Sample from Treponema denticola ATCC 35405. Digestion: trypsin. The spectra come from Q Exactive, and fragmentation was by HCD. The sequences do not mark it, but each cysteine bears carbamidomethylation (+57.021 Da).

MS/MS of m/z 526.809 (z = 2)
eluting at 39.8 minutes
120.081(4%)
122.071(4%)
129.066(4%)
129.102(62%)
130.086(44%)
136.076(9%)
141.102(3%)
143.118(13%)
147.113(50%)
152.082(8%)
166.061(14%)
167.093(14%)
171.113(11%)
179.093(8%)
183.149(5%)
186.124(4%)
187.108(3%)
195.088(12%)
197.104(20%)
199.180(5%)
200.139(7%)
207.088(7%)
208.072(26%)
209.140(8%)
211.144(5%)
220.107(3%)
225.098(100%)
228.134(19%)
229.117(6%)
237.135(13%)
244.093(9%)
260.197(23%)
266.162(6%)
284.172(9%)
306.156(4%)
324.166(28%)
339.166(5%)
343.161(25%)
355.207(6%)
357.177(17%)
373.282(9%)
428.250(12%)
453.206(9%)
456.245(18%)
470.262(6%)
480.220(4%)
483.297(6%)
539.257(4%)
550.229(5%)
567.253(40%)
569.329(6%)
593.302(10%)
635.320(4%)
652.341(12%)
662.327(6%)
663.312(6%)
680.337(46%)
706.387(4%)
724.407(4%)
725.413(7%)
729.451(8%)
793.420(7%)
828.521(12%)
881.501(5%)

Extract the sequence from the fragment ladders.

The uncharged mass of the precursor at m/z 526.809 (2+) is 1051.603 Da.

y ladder, starting at 19.018 for water plus a proton, read from the C-terminus:
y1 147.113: +128.095 = K
y2 260.197: +113.084 = L/I
y3 373.282: +113.085 = L/I
y? 729.451: +356.169 = a gap, left open
y? 828.521: +99.070 = V
MH+ exceeds the last y ion by 224.09, corresponding to a gap, perhaps H + S

With a proton (1.007) as the starting point, the b ladder from the N-terminus reads:
b2 225.098: +224.091 = a gap, perhaps H + S
b3 324.166: +99.068 = V
b4 453.206: +129.040 = E
b5 567.253: +114.047 = N
b6 680.337: +113.084 = L/I
b7 793.420: +113.083 = L/I
From: last b ion; to: whole peptide (MH+ - H2O); difference: 241.18 = a gap, perhaps K + L/I

The steps fix <gap 224.091>VENLLLK, where a mass stands for residues that they leave open. Read L as L or I.

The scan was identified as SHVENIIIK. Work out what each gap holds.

224.091: SH, 224.091 by calculation
The peptide's calculated mass is 1051.603 Da.

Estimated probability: 99%
Annotation:
* 129.102 = y1-18
* 130.086 = y1-17
* 147.113 = y1
* 197.104 = a2
* 200.139 = internal NI-28
* 207.088 = b2-18
* 209.140 = internal HV-28
* 225.098 = b2
* 228.134 = internal NI
* 229.117 = internal VE
* 237.135 = internal HV
* 244.093 = internal EN
* 260.197 = y2
* 306.156 = b3-18
* 324.166 = b3
* 339.166 = internal ENI-18
* 343.161 = internal VEN
* 357.177 = internal ENI
* 373.282 = y3
* 453.206 = b4
* 456.245 = internal VENI
* 470.262 = internal ENII
* 480.220 = internal HVEN
* 483.297 = y8^2
* 539.257 = a5
* 550.229 = b5-17
* 567.253 = b5
* 652.341 = a6
* 662.327 = b6-18
* 663.312 = b6-17
* 680.337 = b6
* 729.451 = y6
* 793.420 = b7
* 828.521 = y7